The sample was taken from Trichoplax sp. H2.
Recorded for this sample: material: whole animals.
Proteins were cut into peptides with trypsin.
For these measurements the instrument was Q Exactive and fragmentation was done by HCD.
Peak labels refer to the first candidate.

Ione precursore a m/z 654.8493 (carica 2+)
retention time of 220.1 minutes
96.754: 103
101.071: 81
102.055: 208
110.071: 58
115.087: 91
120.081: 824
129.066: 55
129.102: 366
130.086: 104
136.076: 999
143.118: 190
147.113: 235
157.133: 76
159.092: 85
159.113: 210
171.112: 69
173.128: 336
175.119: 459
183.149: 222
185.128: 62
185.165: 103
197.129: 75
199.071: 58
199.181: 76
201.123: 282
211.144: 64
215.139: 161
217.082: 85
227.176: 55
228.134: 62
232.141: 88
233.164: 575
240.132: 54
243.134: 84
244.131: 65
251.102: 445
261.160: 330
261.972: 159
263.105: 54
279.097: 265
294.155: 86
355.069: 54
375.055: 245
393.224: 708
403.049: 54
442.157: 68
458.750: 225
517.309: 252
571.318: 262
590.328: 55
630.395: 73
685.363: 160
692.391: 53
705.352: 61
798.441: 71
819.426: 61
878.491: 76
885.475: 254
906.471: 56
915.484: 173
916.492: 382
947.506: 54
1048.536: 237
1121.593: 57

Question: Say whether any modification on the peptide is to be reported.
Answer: No, none.

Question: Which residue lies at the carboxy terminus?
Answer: R = arginine.

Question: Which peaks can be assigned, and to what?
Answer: 102.055 -> immonium E; 120.081 -> immonium F; 136.076 -> immonium Y; 175.119 -> y1; 232.141 -> y2; 233.164 -> a2; 261.160 -> b2; 571.318 -> y5; 685.363 -> y6; 798.441 -> y7; 885.475 -> y8; 1048.536 -> y9

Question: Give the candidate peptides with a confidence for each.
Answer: IFYSLNPIEGR, 99%

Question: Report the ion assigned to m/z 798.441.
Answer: It is y7 at m/z 798.441: the last 7 residues (LNPIEGR), charge 1+.